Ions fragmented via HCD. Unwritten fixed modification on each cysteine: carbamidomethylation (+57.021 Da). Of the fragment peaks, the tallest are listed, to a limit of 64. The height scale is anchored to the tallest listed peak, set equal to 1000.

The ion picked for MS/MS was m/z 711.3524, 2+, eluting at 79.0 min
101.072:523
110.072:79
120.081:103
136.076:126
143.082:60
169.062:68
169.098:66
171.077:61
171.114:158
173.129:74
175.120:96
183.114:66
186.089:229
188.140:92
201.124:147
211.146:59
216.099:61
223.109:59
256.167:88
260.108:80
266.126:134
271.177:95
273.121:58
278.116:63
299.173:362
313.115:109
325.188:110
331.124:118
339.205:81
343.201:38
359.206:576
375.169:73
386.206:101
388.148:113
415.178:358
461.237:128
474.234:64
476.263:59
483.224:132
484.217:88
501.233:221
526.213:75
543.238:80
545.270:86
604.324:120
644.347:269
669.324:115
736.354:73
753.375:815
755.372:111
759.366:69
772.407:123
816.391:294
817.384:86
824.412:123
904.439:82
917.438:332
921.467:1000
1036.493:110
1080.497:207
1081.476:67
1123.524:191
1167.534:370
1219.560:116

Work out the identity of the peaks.
  278.12 y2+ +QM
  415.18 y3+ +H
  543.24 y4+ +Q
  753.38 y6+ +PL
  824.41 y7+ +A
  921.47 y8+ +P
  461.24 y8++
  1036.49 y9+ +D
  1123.52 y10+ +S
  171.11 b2+ +LG
  299.17 b3+ +Q
  386.21 b4+ +S
  501.23 b5+ +D
  669.32 b7+ +PA
  260.11 y2-H2O+
  526.21 y4-NH3+
  736.35 y6-NH3+
  904.44 y8-NH3+
  483.22 b5-H2O+
  271.18 a3+
  169.10 int(PA)
  186.09 int(GQ)
  211.15 int(PL)
  216.10 int(QS)
  266.13 int(QH)
  273.12 int(GQS)
  313.12 int(QSD-H2O)
  331.12 int(QSD)
  339.21 int(PLQ)
  388.15 int(GQSD)
  476.26 int(PLQH)
  604.32 int(PLQHQ)
  101.07 imm(Q)
  110.07 imm(H)

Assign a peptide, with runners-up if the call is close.
1) LGQSDPAPLQHQM | 99%

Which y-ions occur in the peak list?
y2, y3, y4, y6, y7, y8, y9 and y10.

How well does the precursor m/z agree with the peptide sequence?
Error +9.4 ppm vs. calculated m/z 711.3457.

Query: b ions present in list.
b2, b3, b4, b5 and b7.

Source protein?
Transketolase (TKT, P29401), residues 187 to 199.